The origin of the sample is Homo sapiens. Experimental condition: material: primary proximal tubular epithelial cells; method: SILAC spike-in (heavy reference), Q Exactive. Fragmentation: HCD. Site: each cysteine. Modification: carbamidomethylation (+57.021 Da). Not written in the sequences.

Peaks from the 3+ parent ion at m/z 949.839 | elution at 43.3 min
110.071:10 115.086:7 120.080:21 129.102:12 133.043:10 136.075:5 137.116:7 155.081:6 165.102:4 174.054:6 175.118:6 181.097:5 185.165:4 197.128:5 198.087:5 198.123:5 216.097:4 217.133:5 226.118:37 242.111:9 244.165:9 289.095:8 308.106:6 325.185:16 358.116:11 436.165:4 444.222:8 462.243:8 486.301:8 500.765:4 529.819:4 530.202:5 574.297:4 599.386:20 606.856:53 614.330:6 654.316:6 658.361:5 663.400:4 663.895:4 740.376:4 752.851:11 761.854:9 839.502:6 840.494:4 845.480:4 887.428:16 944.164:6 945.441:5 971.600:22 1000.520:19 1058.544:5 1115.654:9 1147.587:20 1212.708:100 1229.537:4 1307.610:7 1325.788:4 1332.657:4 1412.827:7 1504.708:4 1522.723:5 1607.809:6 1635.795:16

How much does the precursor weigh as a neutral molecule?
2846.495 Da [(m/z − 1.00728) × 3].

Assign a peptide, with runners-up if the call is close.
FRASPVNDIFCQSLPGSPFKPLTLR (high)

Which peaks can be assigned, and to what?
- imm(F), 120.08
- imm(C(cam)), 133.04
- PG internal, 155.08
- y1, 175.12
- PV internal, 197.13
- QS-H2O internal, 198.09
- QS internal, 216.10
- PGS internal, 242.11
- CQ internal, 289.10
- FC internal, 308.11
- FCQ internal, 436.17
- b8²⁺, 444.22
- b4, 462.24
- y8²⁺, 486.30
- b9²⁺, 500.77
- y9²⁺, 529.82
- b10²⁺, 574.30
- y5, 599.39
- y11²⁺, 606.86
- PGSPFK internal, 614.33
- b11²⁺, 654.32
- b6, 658.36
- y12²⁺, 663.40
- b13-H2O²⁺, 752.85
- b13²⁺, 761.85
- b8, 887.43
- precursor-NH3³⁺, 944.16
- y8, 971.60
- b9, 1000.52
- y10, 1115.65
- b10, 1147.59
- y11, 1212.71
- b11, 1307.61
- y12, 1325.79
- y13, 1412.83
- b13-H2O, 1504.71
- b13, 1522.72
- b14, 1635.80

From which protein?
Endoplasmic reticulum lectin 1 (ERLEC1, Q96DZ1), residues 251 to 275.